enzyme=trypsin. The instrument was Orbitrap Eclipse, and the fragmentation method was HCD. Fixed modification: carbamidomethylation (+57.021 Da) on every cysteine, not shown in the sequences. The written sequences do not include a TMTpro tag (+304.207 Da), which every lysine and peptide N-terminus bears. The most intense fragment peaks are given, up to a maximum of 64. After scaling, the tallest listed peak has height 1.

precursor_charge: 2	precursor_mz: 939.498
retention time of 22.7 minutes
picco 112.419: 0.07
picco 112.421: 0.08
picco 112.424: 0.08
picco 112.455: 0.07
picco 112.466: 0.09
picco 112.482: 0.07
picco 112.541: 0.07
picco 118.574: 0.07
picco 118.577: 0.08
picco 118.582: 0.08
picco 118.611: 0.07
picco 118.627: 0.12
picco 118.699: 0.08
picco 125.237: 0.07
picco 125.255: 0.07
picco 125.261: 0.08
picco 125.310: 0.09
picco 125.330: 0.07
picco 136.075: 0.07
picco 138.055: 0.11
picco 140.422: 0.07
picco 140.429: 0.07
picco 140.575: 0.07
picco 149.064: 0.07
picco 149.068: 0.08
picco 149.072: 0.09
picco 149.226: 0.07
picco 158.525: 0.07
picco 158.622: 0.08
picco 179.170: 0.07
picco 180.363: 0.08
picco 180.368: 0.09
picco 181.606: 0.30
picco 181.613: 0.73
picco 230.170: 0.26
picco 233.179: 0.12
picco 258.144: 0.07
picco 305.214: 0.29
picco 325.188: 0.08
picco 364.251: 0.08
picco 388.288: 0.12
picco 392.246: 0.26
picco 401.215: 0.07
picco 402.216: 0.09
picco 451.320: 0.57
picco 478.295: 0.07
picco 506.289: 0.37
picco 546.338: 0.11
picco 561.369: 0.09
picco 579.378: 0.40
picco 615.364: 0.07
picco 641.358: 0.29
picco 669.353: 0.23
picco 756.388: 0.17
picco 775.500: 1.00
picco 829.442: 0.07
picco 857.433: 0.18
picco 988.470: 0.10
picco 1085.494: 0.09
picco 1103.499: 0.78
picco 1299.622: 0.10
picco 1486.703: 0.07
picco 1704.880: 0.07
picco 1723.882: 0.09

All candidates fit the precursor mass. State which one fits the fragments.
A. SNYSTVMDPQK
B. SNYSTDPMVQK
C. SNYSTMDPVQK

Answer: C

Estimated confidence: 99%
Identified fragments:
| m/z | ion |
|---|---|
| 136.075 | Y immonium |
| 305.214 | cleaved tag |
| 325.188 | int. PVQ |
| 364.251 | a1 |
| 392.246 | b1 |
| 451.320 | y1 |
| 478.295 | a2 |
| 506.289 | b2 |
| 561.369 | y2-H2O |
| 579.378 | y2 |
| 641.358 | a3 |
| 669.353 | b3 |
| 756.388 | b4 |
| 775.500 | y4 |
| 829.442 | a5 |
| 857.433 | b5 |
| 988.470 | b6 |
| 1085.494 | b7-H2O |
| 1103.499 | b7 |
| 1299.622 | b9 |